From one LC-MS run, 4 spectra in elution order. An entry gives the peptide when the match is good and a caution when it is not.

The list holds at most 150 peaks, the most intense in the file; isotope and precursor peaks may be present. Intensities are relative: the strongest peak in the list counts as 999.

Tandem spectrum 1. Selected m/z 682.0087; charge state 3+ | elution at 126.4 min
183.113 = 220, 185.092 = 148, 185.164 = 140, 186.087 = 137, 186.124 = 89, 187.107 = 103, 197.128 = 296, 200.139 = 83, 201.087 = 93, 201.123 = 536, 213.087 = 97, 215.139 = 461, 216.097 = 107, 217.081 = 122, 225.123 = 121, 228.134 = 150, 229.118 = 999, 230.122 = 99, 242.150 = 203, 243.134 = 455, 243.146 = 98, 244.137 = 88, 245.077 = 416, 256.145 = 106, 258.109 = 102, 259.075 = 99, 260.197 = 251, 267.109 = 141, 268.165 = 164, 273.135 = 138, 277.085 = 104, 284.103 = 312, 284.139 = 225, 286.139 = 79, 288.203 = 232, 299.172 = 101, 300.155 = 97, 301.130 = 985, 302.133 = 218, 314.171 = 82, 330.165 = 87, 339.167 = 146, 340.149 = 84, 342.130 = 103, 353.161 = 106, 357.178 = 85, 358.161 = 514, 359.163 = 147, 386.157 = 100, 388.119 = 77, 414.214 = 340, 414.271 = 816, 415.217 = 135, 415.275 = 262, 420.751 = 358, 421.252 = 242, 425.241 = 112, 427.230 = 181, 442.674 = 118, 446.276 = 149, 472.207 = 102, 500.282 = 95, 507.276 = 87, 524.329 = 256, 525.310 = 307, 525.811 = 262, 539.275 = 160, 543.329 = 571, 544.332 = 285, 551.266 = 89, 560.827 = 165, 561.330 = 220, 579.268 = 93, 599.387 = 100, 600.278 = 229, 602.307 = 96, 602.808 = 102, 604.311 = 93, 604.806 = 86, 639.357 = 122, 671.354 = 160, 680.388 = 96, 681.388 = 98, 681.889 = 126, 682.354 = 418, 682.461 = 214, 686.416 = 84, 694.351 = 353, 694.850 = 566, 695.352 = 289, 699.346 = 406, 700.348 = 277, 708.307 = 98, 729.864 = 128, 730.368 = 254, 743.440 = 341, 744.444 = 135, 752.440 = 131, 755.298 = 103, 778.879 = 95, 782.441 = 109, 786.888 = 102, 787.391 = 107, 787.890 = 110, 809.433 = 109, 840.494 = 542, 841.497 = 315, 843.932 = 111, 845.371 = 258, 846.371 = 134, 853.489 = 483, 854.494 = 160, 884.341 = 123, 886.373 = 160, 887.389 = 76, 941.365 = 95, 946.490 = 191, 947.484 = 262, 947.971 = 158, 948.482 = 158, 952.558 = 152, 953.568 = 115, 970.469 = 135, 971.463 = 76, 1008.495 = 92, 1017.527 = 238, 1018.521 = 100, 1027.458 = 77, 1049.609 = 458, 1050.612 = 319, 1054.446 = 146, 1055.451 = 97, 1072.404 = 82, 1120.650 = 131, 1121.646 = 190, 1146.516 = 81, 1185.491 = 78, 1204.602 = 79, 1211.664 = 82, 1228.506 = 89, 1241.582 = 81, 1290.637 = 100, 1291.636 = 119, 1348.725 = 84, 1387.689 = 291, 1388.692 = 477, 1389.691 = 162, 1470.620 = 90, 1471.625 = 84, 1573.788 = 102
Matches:
* IDEINAPSWAHEHPWLK selected as M+1 0.99
Modifications: none
Annotation: 229.118 is b2+ | 543.329 is y4+ | 694.850 is y11++ isotope | 201.123 is a2+ | 358.161 is b3+ | 1388.692 is y11+ isotope | 694.351 is y11++ | 1387.689 is y11+ | 695.352 is y11++ 2nd isotope | 544.332 is y4+ isotope | 730.368 is y12++ isotope | 260.197 is y2+ | 1017.527 is y8+ | 946.490 is y7+ | 1389.691 is y11+ 2nd isotope | 446.276 is y3+ | 359.163 is b3+ isotope | 339.167 is internal-EIN-H2O | 729.864 is y12++ | 1291.636 is y10+ isotope | 787.890 is y13++ 2nd isotope | 809.433 is y6+ | 787.391 is y13++ isotope | 472.207 is internal-DEIN | 786.888 is y13++ | 602.808 is y9++ isotope | 299.172 is internal-INA | 1018.521 is y8+ isotope | 1290.637 is y10+ | 230.122 is b2+ isotope | 681.388 is y5+ isotope | 708.307 is internal-PSWAHE | 680.388 is y5+ | 602.307 is y9++ | 579.268 is internal-PSWAH | 330.165 is a3+ | 357.178 is internal-EIN | 340.149 is b3-H2O+

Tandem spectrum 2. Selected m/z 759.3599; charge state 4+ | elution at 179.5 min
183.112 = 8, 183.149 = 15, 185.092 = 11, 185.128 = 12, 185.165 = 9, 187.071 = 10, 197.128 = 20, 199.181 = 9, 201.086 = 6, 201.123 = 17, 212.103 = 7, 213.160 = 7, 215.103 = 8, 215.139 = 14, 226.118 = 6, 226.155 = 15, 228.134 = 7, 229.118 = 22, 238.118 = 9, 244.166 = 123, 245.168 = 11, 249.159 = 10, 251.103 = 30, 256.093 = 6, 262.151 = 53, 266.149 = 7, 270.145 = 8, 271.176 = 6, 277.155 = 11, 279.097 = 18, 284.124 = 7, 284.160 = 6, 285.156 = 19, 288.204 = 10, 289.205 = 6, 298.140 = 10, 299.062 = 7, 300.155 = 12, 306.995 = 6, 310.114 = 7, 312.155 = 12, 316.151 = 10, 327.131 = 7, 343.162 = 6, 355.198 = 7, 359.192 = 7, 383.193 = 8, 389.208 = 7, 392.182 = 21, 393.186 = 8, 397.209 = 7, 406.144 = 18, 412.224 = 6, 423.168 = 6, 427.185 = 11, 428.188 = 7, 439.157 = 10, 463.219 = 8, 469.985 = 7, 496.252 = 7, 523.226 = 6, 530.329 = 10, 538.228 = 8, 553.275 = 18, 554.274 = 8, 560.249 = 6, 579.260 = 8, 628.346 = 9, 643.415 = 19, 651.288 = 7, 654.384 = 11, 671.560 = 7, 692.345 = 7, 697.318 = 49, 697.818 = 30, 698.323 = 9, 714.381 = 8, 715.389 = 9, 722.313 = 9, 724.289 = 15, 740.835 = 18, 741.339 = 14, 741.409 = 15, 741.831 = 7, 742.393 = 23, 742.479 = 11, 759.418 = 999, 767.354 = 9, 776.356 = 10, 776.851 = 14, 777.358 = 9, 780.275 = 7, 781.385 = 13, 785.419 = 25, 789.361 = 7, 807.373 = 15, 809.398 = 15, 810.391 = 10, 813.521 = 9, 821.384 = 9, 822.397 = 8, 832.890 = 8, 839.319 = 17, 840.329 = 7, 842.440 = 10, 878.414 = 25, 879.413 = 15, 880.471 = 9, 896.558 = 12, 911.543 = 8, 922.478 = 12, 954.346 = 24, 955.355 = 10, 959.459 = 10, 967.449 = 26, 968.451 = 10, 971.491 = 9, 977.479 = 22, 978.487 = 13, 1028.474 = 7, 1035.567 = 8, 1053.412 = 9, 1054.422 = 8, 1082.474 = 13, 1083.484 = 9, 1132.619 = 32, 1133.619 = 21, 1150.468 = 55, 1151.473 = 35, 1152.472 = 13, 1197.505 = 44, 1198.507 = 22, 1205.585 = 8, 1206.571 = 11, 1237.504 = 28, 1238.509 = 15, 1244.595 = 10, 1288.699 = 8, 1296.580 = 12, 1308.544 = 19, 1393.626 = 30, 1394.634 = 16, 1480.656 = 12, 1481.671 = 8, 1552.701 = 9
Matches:
* GVQFM(ox)LDAVIDYLASPVDDGEVEGHDPK selected as M+2 0.99
Modifications: oxidation on M5
Annotation: 244.166 is y2+ | 697.318 is y13++ | 1197.505 is y11+ | 697.818 is y13++ isotope | 1393.626 is y13+ | 967.449 is y9+ | 878.414 is b8+ | 1198.507 is y11+ isotope | 977.479 is b9+ | 392.182 is internal-IDY | 285.156 is b3+ | 740.835 is y14++ | 553.275 is y5+ | 1394.634 is y13+ isotope | 226.155 is y2-H2O+ | 807.373 is b7+ | 879.413 is b8+ isotope | 741.339 is y14++ isotope | 776.851 is y15++ isotope | 781.385 is y7+ | 978.487 is b9+ isotope | 1082.474 is y10+ | 1296.580 is y12+ | 312.155 is internal-PVD | 1480.656 is y14+ | 300.155 is internal-LDA | 245.168 is y2+ isotope | 427.185 is internal-PVDD | 968.451 is y9+ isotope | 439.157 is internal-EGHD | 776.356 is y15++ | 959.459 is y26+++ | 698.323 is y13++ 2nd isotope | 628.346 is b6-CH4SO+ | 1083.484 is y10+ isotope | 777.358 is y15++ 2nd isotope | 767.354 is y15-H2O++ | 1481.671 is y14+ isotope | 579.260 is b5+ | 463.219 is internal-DYLA | 832.890 is y16++ | 554.274 is y5+ isotope | 1205.585 is b11+ | 393.186 is internal-IDY isotope | 355.198 is internal-ASPV | 692.345 is b6+ | 789.361 is b7-H2O+ | 1028.474 is y19++ | 310.114 is internal-GHD | 496.252 is y4+ | 266.149 is internal-SPV-H2O | 359.192 is y3+ | 423.168 is internal-QFM(ox) | 523.226 is internal-FM(ox)LD | 284.160 is internal-SPV

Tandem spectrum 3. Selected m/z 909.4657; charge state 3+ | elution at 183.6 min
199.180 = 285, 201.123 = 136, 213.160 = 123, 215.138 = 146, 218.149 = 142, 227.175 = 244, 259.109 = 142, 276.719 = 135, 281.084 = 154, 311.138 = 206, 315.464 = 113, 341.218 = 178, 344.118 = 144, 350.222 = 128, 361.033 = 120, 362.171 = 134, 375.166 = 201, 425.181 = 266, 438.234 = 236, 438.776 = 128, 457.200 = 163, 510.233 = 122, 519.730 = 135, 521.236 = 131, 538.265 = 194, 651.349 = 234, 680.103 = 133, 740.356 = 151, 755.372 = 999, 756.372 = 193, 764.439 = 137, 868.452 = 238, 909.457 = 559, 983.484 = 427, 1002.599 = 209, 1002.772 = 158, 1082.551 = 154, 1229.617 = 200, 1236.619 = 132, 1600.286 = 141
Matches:
* LINYFIINDN(deam)LYFVDLPGYGYAK 0.30
* LINYFIINDNLYFVDLPGYGYAK selected as M+1 0.30
* LINYFIIN(deam)DNLYFVDLPGYGYAK 0.25
The extra dalton could be deamidation or an isotope peak.
Annotation (best match): 755.372 is y7+ | 909.457 is parent+++ | 983.484 is y9+ | 199.180 is a2+ | 425.181 is internal-NYF | 227.175 is b2+ | 868.452 is y8+ | 438.234 is y4+ | 651.349 is b5+ | 311.138 is internal-YF | 375.166 is internal-PGYG | 1229.617 is y11+ | 538.265 is internal-INYF | 756.372 is y7+ isotope | 341.218 is b3+ | 1082.551 is y10+ | 218.149 is y2+ | 764.439 is b6+ | 201.123 is y2-NH3+ | 362.171 is internal-FVD

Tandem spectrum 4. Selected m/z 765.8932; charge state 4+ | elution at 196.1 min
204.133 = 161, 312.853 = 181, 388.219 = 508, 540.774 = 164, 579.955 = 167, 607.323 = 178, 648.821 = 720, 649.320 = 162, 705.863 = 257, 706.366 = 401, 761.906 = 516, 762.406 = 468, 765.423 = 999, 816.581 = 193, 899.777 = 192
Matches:
* LREFQDLGHEAILIIGDFTAM(ox)IGDPSGK selected as M+1 0.60
Annotation: 648.821 is b11++ | 761.906 is b13++ | 388.219 is y4+ | 762.406 is b13++ isotope | 649.320 is b11++ isotope | 204.133 is y2+

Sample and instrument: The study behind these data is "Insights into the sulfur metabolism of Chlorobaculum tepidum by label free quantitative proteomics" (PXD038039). The sample originates from Chlorobaculum tepidum TLS. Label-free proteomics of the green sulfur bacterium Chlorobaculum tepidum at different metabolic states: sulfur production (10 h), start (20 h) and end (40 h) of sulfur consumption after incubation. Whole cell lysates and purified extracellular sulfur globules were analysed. Recorded for this sample: material: whole cell lysate; time: 20 hours post incubation. For digestion, trypsin was used. Fragment ions were generated by HCD.